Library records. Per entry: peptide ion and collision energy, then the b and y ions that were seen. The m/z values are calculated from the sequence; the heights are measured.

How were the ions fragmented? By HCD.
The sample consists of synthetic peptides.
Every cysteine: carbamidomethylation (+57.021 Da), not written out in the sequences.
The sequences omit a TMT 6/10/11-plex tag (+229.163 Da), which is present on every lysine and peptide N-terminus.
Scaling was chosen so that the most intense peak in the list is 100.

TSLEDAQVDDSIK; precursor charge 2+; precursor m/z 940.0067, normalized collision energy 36
331.218 27 b1
376.276 94 y1
418.250 33 b2
489.360 20 y2
531.334 24 b3
576.392 89 y3
660.377 33 b4
691.419 36 y4
731.385 3 y11^2
775.404 100 b5
806.446 24 y5
846.441 28 b6
905.514 19 y6
974.499 41 b7
1033.573 9 y7
1073.568 11 b8
1104.610 29 y8
1188.595 20 b9
1219.637 11 y9
1303.621 30 b10
1348.679 7 y10
1390.654 10 b11
1461.763 4 y11
1503.738 5 b12
1548.795 5 y12

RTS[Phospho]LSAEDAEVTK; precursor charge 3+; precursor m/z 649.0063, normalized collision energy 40
193.639 3 b1^2
239.165 2 y2^2
244.163 5 b2^2
327.662 6 b3^2
376.276 56 y1
386.271 5 b1
427.720 3 b5^2
463.239 2 b6^2
477.323 100 y2
546.293 2 y8^2
576.392 44 y3
585.274 19 b8^2
620.792 5 b9^2
685.314 4 b10^2
705.434 19 y4
776.472 16 y5
891.498 8 y6
1020.541 3 y7
1178.610 1 y9

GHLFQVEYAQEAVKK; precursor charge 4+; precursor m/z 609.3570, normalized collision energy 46
212.629 8 b2^2
269.171 18 b3^2
287.192 14 b1
342.705 11 b4^2
367.270 4 y2^2
376.276 30 y1
406.734 29 b5^2
416.805 4 y3^2
424.251 100 b2
452.323 11 y4^2
456.269 3 b6^2
516.845 8 y5^2
520.790 2 b7^2
537.335 50 b3
580.874 8 y6^2
616.392 11 y7^2
684.403 25 b4
697.924 6 y8^2
733.534 4 y2
762.445 3 y9^2
812.462 7 b5
832.602 2 y3
903.639 2 y4
911.530 2 b6
1040.573 1 b7

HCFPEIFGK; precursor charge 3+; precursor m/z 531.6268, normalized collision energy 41
184.118 3 b1^2
264.134 27 b2^2
290.686 2 y3^2
337.668 27 b3^2
367.229 48 b1
376.276 20 y1
386.194 4 b4^2
433.297 99 y2
450.715 7 b5^2
527.260 78 b2
580.366 100 y3
674.328 67 b3
693.450 28 y4
771.381 1 b4
822.492 8 y5
900.424 26 b5
919.545 5 y6
1013.508 1 b6

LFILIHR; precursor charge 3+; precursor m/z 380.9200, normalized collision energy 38
156.593 6 y2^2
175.119 47 y1
213.135 2 y3^2
269.677 1 y4^2
312.178 35 y2
343.254 83 b1
425.262 42 y3
490.323 100 b2
538.346 26 y4
603.407 29 b3
651.430 2 y5
716.491 3 b4

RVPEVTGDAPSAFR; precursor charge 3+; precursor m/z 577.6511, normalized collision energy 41
175.119 28 y1
193.639 14 b1^2
243.174 1 b2^2
289.158 8 y5^2
291.700 3 b3^2
322.187 4 y2
356.221 42 b4^2
386.271 10 b1
393.224 5 y3
405.755 5 b5^2
456.279 4 b6^2
480.257 19 y4
484.790 6 b7^2
485.340 3 b2
542.303 100 b8^2
577.309 51 y5
577.822 28 b9^2
582.393 1 b3
626.348 7 b10^2
648.346 81 y6
669.864 10 b11^2
705.383 1 b12^2
711.435 19 b4
763.373 8 y7
778.917 2 b13^2
810.503 3 b5
820.395 20 y8
921.442 22 y9
968.573 1 b7
1020.511 7 y10
1083.600 20 b8
1149.553 2 y11
1154.637 6 b9
1246.606 7 y12
1345.675 2 y13

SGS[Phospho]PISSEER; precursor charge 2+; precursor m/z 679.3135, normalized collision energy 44
175.119 100 y1
304.162 85 y2
317.202 33 b1
374.224 34 b2
433.204 3 y3
520.236 10 y4
541.222 3 b3
607.268 22 y5
720.352 2 y6
751.359 3 b5
817.405 45 y7

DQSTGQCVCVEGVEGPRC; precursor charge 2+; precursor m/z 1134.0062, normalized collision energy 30
179.048 1 y1
345.197 74 b1
432.202 10 y3
473.256 32 b2
489.224 100 y4
560.288 22 b3
618.266 17 y5
661.335 22 b4
717.335 4 y6
718.357 13 b5
774.356 56 y7
846.415 25 b6
903.399 16 y8
1002.467 12 y9
1006.446 18 b7
1044.986 24 b17^2
1105.515 23 b8
1162.498 26 y10
1261.566 9 y11
1265.545 13 b9
1364.614 11 b10
1421.597 12 y12
1493.656 21 b11
1549.656 3 y13
1550.678 7 b12
1606.677 11 y14
1649.746 7 b13
1707.725 7 y15
1778.789 15 b14
1794.757 6 y16
1922.815 8 y17

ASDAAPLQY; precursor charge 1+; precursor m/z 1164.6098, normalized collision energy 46
182.081 3 y1
301.207 12 b1
388.239 9 b2
503.266 100 b3
574.303 14 b4
645.341 3 b5

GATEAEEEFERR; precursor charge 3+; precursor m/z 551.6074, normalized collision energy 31
120.081 5 imm. F
166.114 100 y2^2
175.119 26 y1
230.635 1 y3^2
287.192 2 b1
304.169 24 y4^2
331.220 6 y2
358.229 5 b2
368.690 28 y5^2
433.212 44 y6^2
459.276 10 b3
497.733 3 y7^2
533.252 38 y8^2
588.319 52 b4
597.773 1 y9^2
607.331 5 y4
648.297 3 y10^2
659.356 33 b5
683.815 2 y11^2
736.374 4 y5
739.852 33 b11^2
788.399 40 b6
865.416 4 y6
917.441 21 b7
994.459 1 y7
1046.484 14 b8
1193.552 3 b9
1194.539 2 y9
1295.586 1 y10
1322.595 31 b10

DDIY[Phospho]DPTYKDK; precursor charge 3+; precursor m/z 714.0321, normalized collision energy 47
345.197 38 b1
376.276 52 y1
424.784 3 y3^2
460.224 100 b2
491.303 16 y2
506.316 4 y4^2
556.839 3 y5^2
573.308 19 b3
605.366 18 y6^2
816.338 6 b4
848.561 2 y3
931.365 17 b5
1011.624 2 y4
1209.724 2 y6

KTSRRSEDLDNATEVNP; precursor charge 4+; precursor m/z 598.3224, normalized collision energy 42
116.071 100 y1
230.114 10 y2
435.266 7 b7^3
473.609 50 b8^3
511.303 8 b9^3
549.646 99 b10^3
587.660 61 b11^3
611.339 38 b12^3
645.022 12 b13^3
688.036 31 b14^3
709.909 18 b8^2
823.965 20 b10^2
880.986 16 b11^2